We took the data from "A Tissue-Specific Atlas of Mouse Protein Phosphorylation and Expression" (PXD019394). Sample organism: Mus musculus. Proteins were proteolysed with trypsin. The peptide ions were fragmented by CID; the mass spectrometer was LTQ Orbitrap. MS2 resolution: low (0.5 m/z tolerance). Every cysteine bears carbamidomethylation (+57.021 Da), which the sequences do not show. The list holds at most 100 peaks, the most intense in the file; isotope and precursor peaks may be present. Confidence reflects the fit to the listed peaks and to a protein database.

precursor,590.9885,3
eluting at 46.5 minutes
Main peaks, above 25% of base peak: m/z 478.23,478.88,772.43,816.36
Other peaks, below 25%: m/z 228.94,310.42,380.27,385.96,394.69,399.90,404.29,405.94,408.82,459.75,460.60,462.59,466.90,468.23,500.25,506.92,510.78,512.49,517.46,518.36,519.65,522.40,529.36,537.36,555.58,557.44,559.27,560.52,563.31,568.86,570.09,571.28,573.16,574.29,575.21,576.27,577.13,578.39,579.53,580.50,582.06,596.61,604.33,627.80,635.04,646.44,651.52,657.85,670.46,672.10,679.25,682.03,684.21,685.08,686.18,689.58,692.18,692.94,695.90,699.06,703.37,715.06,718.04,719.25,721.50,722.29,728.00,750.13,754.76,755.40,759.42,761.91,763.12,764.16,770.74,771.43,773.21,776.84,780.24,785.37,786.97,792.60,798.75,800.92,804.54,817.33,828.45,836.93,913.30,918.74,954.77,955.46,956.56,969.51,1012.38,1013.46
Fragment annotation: 404.29 is y3, 646.44 is y5, 759.42 is y6, 955.46 is y8, 478.23 is y8^2, 578.39 is y10^2, 836.93 is y14^2, 703.37 is b6, 816.36 is b7, 408.82 is b7^2, 506.92 is b9^2, 755.40 is b13-H2O^2, 817.33 is b7 isotope, 956.56 is y8 isotope
Proposed peptides:
- VLKDCSIPVIELCPK (0.99)
Formula: C78H135N19O23S2 | Mass error: +1.0 ppm | Intensity explained: 38% | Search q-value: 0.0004 | From protein: Beta/gamma crystallin domain-containing protein 3 (Crybg3, Q80W49) | Residues the ladder does not order: L2-C5, P8-V9, E11-L12, C13-K15